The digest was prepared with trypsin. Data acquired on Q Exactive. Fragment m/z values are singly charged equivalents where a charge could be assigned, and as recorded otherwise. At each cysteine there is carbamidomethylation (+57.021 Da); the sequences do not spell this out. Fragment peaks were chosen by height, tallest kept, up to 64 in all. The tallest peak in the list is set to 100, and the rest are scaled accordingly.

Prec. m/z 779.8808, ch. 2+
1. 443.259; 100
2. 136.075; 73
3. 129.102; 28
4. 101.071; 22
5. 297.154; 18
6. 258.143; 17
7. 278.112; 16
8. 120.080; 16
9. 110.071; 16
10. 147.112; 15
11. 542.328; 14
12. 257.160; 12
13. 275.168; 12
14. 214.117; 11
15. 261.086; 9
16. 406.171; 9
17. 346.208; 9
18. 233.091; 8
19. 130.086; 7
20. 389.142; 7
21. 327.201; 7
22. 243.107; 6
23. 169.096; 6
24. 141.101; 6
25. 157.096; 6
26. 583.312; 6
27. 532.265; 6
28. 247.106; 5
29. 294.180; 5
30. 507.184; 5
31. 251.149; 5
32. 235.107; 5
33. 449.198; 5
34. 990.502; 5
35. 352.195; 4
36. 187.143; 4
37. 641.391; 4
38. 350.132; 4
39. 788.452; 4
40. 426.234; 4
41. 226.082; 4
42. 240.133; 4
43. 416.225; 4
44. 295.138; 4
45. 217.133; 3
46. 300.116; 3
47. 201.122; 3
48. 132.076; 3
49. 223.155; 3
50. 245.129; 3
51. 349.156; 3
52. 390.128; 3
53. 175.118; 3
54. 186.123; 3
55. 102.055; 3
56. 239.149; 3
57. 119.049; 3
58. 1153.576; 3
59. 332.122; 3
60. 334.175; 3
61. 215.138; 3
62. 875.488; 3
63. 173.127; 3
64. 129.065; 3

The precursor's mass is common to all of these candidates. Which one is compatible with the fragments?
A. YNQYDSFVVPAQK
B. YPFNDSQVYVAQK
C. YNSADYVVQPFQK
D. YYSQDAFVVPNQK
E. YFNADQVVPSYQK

A - YNQYDSFVVPAQK. Count the b and y ions that match: 11 for A, 3 for B, 3 for C, 2 for D and 3 for E.

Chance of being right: 0.99
Labelled peaks:
- 147.112: y1
- 275.168: y2
- 346.208: y3
- 443.259: y4
- 542.328: y5
- 641.391: y6
- 788.452: y7
- 875.488: y8
- 990.502: y9
- 1153.576: y10
- 278.112: b2
- 406.171: b3
- 129.102: y1-H2O
- 130.086: y1-NH3
- 257.160: y2-H2O
- 258.143: y2-NH3
- 426.234: y4-NH3
- 261.086: b2-NH3
- 389.142: b3-NH3
- 141.101: int. PA-CO
- 169.096: int. PA
- 235.107: int. SF
- 243.107: int. NQ
- 297.154: int. PAQ
- 332.122: int. DSF-H2O
- 334.175: int. SFV
- 350.132: int. DSF
- 449.198: int. DSFV
- 101.071: imm Q
- 120.080: imm F
- 136.075: imm Y